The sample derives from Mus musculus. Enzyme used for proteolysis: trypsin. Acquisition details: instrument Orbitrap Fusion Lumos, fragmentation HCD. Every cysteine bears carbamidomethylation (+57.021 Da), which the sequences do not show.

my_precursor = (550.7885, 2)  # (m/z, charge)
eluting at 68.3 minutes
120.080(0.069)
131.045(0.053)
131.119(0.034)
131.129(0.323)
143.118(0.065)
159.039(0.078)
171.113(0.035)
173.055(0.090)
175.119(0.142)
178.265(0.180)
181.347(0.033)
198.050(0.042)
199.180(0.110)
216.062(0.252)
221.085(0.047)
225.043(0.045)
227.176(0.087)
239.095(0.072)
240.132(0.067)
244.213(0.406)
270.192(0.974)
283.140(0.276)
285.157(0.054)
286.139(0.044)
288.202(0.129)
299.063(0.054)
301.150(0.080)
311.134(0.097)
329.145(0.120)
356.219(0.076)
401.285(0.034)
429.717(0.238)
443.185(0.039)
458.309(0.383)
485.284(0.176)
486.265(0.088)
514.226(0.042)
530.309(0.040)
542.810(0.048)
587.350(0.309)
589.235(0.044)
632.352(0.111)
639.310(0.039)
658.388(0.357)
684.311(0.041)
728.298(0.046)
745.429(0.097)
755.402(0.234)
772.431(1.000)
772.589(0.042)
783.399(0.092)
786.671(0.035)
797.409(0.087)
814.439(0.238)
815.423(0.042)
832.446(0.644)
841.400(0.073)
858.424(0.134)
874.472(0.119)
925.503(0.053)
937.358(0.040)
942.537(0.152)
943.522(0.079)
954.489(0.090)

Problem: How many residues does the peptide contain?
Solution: Number of residues: 10.

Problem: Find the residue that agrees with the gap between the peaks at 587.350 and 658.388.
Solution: Subtraction gives 71.038, which matches the residue mass of alanine (A) (71.037).

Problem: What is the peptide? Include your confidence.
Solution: [Carbamyl]-DGLNAEGLLR, very likely

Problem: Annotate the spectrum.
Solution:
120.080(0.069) unassigned
131.045(0.053) a1
131.119(0.034) unassigned
131.129(0.323) unassigned
143.118(0.065) unassigned
159.039(0.078) b1
171.113(0.035) unassigned
173.055(0.090) unassigned
175.119(0.142) y1
178.265(0.180) unassigned
181.347(0.033) unassigned
198.050(0.042) b2-18
199.180(0.110) unassigned
216.062(0.252) b2
221.085(0.047) unassigned
225.043(0.045) unassigned
227.176(0.087) unassigned
239.095(0.072) unassigned
240.132(0.067) unassigned
244.213(0.406) unassigned
270.192(0.974) y2-18
283.140(0.276) unassigned
285.157(0.054) int GLN
286.139(0.044) unassigned
288.202(0.129) y2
299.063(0.054) unassigned
301.150(0.080) a3
311.134(0.097) b3-18
329.145(0.120) b3
356.219(0.076) unassigned
401.285(0.034) y3
429.717(0.238) unassigned
443.185(0.039) b4
458.309(0.383) y4
485.284(0.176) unassigned
486.265(0.088) unassigned
514.226(0.042) b5
530.309(0.040) unassigned
542.810(0.048) unassigned
587.350(0.309) y5
589.235(0.044) unassigned
632.352(0.111) unassigned
639.310(0.039) unassigned
658.388(0.357) y6
684.311(0.041) unassigned
728.298(0.046) unassigned
745.429(0.097) unassigned
755.402(0.234) y7-17
772.431(1.000) y7
772.589(0.042) unassigned
783.399(0.092) unassigned
786.671(0.035) unassigned
797.409(0.087) unassigned
814.439(0.238) unassigned
815.423(0.042) unassigned
832.446(0.644) unassigned
841.400(0.073) unassigned
858.424(0.134) unassigned
874.472(0.119) unassigned
925.503(0.053) y9-17
937.358(0.040) unassigned
942.537(0.152) y9
943.522(0.079) unassigned
954.489(0.090) unassigned